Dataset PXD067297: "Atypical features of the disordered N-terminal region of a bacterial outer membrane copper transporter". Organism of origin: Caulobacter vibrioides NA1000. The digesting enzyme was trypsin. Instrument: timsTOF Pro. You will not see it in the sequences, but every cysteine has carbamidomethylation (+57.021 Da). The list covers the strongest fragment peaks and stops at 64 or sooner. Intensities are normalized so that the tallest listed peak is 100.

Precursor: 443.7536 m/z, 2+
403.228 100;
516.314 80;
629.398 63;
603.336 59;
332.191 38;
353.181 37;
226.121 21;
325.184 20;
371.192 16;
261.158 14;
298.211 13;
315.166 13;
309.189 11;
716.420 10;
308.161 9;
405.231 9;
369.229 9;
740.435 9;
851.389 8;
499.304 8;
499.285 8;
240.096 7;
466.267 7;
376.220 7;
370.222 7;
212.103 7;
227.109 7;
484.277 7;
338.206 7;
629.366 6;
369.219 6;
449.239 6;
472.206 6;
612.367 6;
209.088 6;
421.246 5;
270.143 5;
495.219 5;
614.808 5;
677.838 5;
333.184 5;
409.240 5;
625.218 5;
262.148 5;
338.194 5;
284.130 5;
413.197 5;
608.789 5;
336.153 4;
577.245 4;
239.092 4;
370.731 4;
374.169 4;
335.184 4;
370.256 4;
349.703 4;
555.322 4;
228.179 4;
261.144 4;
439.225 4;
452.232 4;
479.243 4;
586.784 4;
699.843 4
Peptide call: EQLLAANK
Posterior probability: 99%
Modifications: none
Molecular formula: C38H67N11O13
Monoisotopic mass: 885.4920 Da
Explained intensity: 54%
Cleavages seen: 5 of 7
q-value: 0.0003
Source protein: Amidophosphoribosyltransferase (purF, A0A0H3C8U0)
Location: 419-426
Measured neutral mass: 885.493 Da
Residues whose order the peaks leave open: E1-Q2, N7-K8
Fragment ions:
403.228 100 <y4>;
516.314 80 <y5>;
629.398 63 <y6>;
603.336 59 <none>;
332.191 38 <y3>;
353.181 37 <b3-H2O>;
226.121 21 <none>;
325.184 20 <none>;
371.192 16 <b3>;
261.158 14 <y2>;
298.211 13 <int LLA>;
315.166 13 <y3-NH3>;
309.189 11 <none>;
716.420 10 <none>;
308.161 9 <none>;
405.231 9 <none>;
369.229 9 <none>;
740.435 9 <y7-NH3>;
851.389 8 <none>;
499.304 8 <none>;
499.285 8 <y5-NH3>;
240.096 7 <b2-H2O>;
466.267 7 <b4-H2O>;
376.220 7 <none>;
370.222 7 <none>;
212.103 7 <none>;
227.109 7 <none>;
484.277 7 <b4>;
338.206 7 <none>;
629.366 6 <none>;
369.219 6 <none>;
449.239 6 <none>;
472.206 6 <none>;
612.367 6 <y6-NH3>;
209.088 6 <none>;
421.246 5 <none>;
270.143 5 <none>;
495.219 5 <none>;
614.808 5 <none>;
677.838 5 <none>;
333.184 5 <none>;
409.240 5 <none>;
625.218 5 <none>;
262.148 5 <none>;
338.194 5 <none>;
284.130 5 <none>;
413.197 5 <none>;
608.789 5 <none>;
336.153 4 <none>;
577.245 4 <none>;
239.092 4 <none>;
370.731 4 <none>;
374.169 4 <none>;
335.184 4 <none>;
370.256 4 <none>;
349.703 4 <none>;
555.322 4 <b5>;
228.179 4 <none>;
261.144 4 <none>;
439.225 4 <none>;
452.232 4 <none>;
479.243 4 <none>;
586.784 4 <none>;
699.843 4 <none>